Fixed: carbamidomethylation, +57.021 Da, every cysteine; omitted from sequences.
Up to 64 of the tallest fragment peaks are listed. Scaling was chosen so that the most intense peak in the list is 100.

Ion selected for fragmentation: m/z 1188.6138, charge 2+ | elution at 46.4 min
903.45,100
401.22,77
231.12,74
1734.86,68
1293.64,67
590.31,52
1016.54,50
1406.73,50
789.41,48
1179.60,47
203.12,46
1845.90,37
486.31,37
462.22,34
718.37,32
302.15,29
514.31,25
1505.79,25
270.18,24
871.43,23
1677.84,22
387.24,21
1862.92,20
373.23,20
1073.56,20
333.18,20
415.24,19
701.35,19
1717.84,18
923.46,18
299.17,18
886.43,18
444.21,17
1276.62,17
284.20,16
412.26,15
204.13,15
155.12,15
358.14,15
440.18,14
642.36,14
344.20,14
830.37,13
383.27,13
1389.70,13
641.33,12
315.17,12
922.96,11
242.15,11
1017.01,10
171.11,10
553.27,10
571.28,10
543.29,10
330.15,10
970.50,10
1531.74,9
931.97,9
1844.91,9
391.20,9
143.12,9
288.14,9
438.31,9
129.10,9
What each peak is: y(1)-H2O = 129.10, internal LG-CO = 143.12, internal LG = 171.11, a(2) = 203.12, y(2) = 204.13, b(2) = 231.12, internal IQ = 242.15, internal LGI = 284.20, internal MLG = 302.15, y(3)-H2O = 315.17, y(3) = 333.18, b(3) = 344.20, internal QGGD = 358.14, a(4) = 373.23, internal LNY = 391.20, b(4) = 401.22, internal LGIQ = 412.26, internal MLGI = 415.24, y(4)-H2O = 444.21, y(4) = 462.22, a(5) = 486.31, b(5) = 514.31, y(5) = 590.31, b(6) = 642.36, y(6)-NH3 = 701.35, y(6) = 718.37, y(7) = 789.41, b(9) = 871.43, y(8)-NH3 = 886.43, y(8) = 903.45, y(17)-H2O++ = 922.96, y(17)-NH3++ = 923.46, y(17)++ = 931.97, b(10) = 970.50, y(9) = 1016.54, y(19)++ = 1017.01, y(20)++ = 1073.56, y(10) = 1179.60, y(11)-NH3 = 1276.62, y(11) = 1293.64, y(12)-NH3 = 1389.70, y(12) = 1406.73, y(13) = 1505.79, y(15) = 1677.84, y(16)-NH3 = 1717.84, y(16) = 1734.86, y(17)-H2O = 1844.91, y(17)-NH3 = 1845.90, y(17) = 1862.92
Likeliest peptide: VMLGIQGGDVLNYINAQKEEGK - 99%
Chemical formula: C103H170N28O34S; Calculated monoisotopic mass: 2375.2155 Da; Precursor error: -1.0 ppm; Intensity explained: 87%; Bond coverage: 18 of 21; Residues the ladder does not order: V1-M2, G8-D9, G21-K22

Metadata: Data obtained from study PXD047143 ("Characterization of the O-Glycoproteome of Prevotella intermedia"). Derived from Prevotella intermedia ATCC 25611 = DSM 20706. Recorded for this sample: strain: ATCC 25611. Proteolysis: trypsin. Acquisition instrument: Orbitrap Fusion Lumos.